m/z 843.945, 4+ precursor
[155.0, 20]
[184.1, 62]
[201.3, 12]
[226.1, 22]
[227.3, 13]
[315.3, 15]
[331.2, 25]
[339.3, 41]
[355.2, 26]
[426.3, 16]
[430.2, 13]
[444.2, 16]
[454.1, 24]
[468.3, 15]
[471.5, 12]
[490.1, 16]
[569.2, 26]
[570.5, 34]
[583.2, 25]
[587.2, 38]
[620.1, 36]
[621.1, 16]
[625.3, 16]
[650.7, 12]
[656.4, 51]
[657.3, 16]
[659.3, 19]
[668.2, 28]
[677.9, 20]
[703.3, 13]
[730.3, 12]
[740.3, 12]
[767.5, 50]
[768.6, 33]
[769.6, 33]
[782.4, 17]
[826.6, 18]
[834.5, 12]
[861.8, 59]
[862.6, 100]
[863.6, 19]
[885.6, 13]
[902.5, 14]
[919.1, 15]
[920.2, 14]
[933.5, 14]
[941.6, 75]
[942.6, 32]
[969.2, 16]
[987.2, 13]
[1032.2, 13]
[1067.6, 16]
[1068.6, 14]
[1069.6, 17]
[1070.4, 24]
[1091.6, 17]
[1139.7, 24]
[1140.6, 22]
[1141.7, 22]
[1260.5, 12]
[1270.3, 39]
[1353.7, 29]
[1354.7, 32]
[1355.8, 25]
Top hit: VPTLDVAAPSMGVDLALPGAEVEAQGEVPEVALK (90%)
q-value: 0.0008; Protein: Periaxin (Prx, O55103); Location: 323-356; Protein's organism: Mus musculus; Observed mass: 3371.751 Da; Order taken from the database: V1-V6, P9-G12, L15-L17, P18-A24, G26-V28, P29-E30, A32-K34
Fragment matches: y3 331.2, y4 430.2, y9²⁺ 471.5, b13²⁺ 620.1, b6 625.3, y6 656.4, y6 M+1 657.3, b8 767.5, y17²⁺ 861.8, b10-H2O 933.5, y9 941.6, y9 M+1 942.6, y10 1069.6, b12 1139.7, b14 1353.7

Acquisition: Derived from Mus musculus. Sample conditions: strain: C57BL/6J; material: sciatic nerve myelin fraction (pooled nerves); extract: myelin isolated by sucrose gradient ultracentrifugation. The proteins were cleaved with trypsin. Spectra were acquired by HCD fragmentation; the instrument was Orbitrap Fusion Lumos. Expect fragment mass errors of up to 0.5 m/z.